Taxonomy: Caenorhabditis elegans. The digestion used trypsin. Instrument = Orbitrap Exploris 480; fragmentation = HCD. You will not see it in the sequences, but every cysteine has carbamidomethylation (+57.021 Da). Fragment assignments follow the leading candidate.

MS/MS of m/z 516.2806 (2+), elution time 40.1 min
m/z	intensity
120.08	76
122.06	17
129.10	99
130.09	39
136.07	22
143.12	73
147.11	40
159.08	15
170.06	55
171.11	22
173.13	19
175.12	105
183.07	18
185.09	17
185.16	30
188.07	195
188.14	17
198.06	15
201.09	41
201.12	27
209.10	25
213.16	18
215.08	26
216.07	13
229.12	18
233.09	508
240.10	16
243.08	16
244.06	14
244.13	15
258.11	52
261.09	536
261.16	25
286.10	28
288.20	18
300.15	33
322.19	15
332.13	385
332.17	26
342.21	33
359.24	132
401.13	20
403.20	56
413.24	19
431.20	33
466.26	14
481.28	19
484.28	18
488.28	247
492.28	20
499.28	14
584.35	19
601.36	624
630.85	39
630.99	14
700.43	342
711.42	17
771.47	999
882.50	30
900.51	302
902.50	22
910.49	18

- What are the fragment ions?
  175.12,y1 +R
288.20,y2 +I
359.24,y3 +A
488.28,y4 +E
601.36,y5 +L
700.43,y6 +V
771.47,y7 +A
900.51,y8 +E
261.09,b2 +ME
332.13,b3 +A
431.20,b4 +V
342.21,y6-NH3++
882.50,y8-H2O
243.08,b2-H2O
233.09,a2
403.20,a4
143.12,internal AV-CO
171.11,internal AV
183.07,internal EA-H2O
185.16,internal VL-CO
201.09,internal EA
213.16,internal VL
300.15,internal EAV
413.24,internal EAVL

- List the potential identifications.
  MEAVLEAIR [confident, 99%]

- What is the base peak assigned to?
  m/z 771.47 is due to y7, that is, the last 7 residues (AVLEAIR), charge 1+.